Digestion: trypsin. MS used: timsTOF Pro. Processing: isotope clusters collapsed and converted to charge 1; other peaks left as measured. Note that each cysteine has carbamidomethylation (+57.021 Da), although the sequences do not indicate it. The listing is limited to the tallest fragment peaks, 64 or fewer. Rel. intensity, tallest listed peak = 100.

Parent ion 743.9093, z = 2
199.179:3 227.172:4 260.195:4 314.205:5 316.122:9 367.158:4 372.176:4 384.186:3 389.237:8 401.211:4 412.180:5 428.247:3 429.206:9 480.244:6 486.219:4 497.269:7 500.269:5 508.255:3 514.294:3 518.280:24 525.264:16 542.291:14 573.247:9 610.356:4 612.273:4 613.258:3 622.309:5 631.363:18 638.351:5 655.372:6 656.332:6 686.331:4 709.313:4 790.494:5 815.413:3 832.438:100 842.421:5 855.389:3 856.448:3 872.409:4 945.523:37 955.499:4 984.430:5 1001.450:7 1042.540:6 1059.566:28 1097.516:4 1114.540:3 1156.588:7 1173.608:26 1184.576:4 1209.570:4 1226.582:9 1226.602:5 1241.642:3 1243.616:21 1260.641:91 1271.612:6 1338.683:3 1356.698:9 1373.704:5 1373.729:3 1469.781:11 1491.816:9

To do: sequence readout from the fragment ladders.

The precursor ion (m/z 743.9093, charge 2+) has a neutral mass of 1485.804 Da.

Take water plus a proton (19.018) as the start and read the y series from the C-terminus:
y2 260.195: +241.177 = a gap that fits K + L/I (order open)
y3 389.237: +129.042 = E
y4 518.280: +129.043 = E
y5 631.363: +113.083 = L/I
y7 832.438: +201.075 = a gap that fits N + S (order open)
y8 945.523: +113.085 = L/I
y9 1059.566: +114.043 = N
y10 1173.608: +114.042 = N
y11 1260.641: +87.033 = S
y12 1373.729: +113.088 = L/I
Beyond the last y ion, up to the whole peptide (MH+): 113.08 = L/I

b series, read from the N-terminus, starting from a proton (1.007):
b2 227.172: +226.165 = a mass that would fit L/I + L/I
b3 314.205: +87.033 = S
b4 428.247: +114.042 = N
b5 542.291: +114.044 = N
b6 655.372: +113.081 = L/I
b8 856.448: +201.076 = a gap that fits N + S (order open)

What the steps support is LLSNNL[gap 201.076]LEE[gap 241.177]; they leave the rest open. L is written for L/I.

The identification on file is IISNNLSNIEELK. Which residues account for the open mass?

SN weighs 201.075, for the gap of 201.076.
LK weighs 241.179, for the gap of 241.177.
Its calculated mass is 1485.804 Da, and the precursor gives 1485.804.

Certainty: 99%
Labelled peaks:
260.195 → y2 +LK
389.237 → y3 +E
518.280 → y4 +E
631.363 → y5 +I
832.438 → y7 +SN
945.523 → y8 +L
1059.566 → y9 +N
1173.608 → y10 +N
1260.641 → y11 +S
1373.729 → y12 +I
227.172 → b2 +II
314.205 → b3 +S
428.247 → b4 +N
542.291 → b5 +N
655.372 → b6 +L
856.448 → b8 +SN
500.269 → y4-H2O
815.413 → y7-NH3
1042.540 → y9-NH3
1156.588 → y10-NH3
1243.616 → y11-NH3
622.309 → y11-NH3^2
1356.698 → y12-NH3
525.264 → b5-NH3
638.351 → b6-NH3
199.179 → a2
514.294 → a5
316.122 → int(SNN)
372.176 → int(IEE)
429.206 → int(ISNN)
486.219 → int(NIEE)